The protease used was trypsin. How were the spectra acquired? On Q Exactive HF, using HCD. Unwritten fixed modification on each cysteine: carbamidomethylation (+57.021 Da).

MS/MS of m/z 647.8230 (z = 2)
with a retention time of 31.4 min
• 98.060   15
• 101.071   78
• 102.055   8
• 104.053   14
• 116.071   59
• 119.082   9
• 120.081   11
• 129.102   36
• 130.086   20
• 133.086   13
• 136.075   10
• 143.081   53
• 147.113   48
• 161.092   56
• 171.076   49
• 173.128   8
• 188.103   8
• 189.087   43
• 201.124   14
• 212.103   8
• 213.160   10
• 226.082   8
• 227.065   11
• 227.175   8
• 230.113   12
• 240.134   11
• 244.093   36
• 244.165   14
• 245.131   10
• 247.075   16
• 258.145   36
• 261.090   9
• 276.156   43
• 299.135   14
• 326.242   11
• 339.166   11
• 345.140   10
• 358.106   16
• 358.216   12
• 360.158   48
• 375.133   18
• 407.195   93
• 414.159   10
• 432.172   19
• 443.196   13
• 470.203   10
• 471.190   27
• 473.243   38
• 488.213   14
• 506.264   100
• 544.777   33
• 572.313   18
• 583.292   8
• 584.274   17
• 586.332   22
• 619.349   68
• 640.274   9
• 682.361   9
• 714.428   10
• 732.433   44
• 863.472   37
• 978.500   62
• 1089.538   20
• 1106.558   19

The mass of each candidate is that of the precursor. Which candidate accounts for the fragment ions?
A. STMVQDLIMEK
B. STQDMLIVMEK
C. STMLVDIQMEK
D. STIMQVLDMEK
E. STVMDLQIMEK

B, which is STQDMLIVMEK.

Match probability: 99%
Fragment matches: 147.113 (y1+); 276.156 (y2+); 407.195 (y3+); 506.264 (y4+); 619.349 (y5+); 732.433 (y6+); 863.472 (y7+); 978.500 (y8+); 1106.558 (y9+); 189.087 (b2+); 432.172 (b4+); 129.102 (y1-H2O+); 130.086 (y1-NH3+); 258.145 (y2-H2O+); 714.428 (y6-H2O+); 1089.538 (y9-NH3+); 544.777 (y9-H2O++); 171.076 (b2-H2O+); 299.135 (b3-H2O+); 414.159 (b4-H2O+); 161.092 (a2+); 212.103 (int TQ-H2O); 213.160 (int IV); 227.175 (int LI); 230.113 (int TQ); 244.093 (int QD); 245.131 (int ML); 247.075 (int DM); 261.090 (int ME); 326.242 (int LIV); 345.140 (int TQD); 358.216 (int MLI); 360.158 (int DML); 375.133 (int QDM); 473.243 (int DMLI); 101.071 (immonium Q); 102.055 (immonium E); 104.053 (immonium M)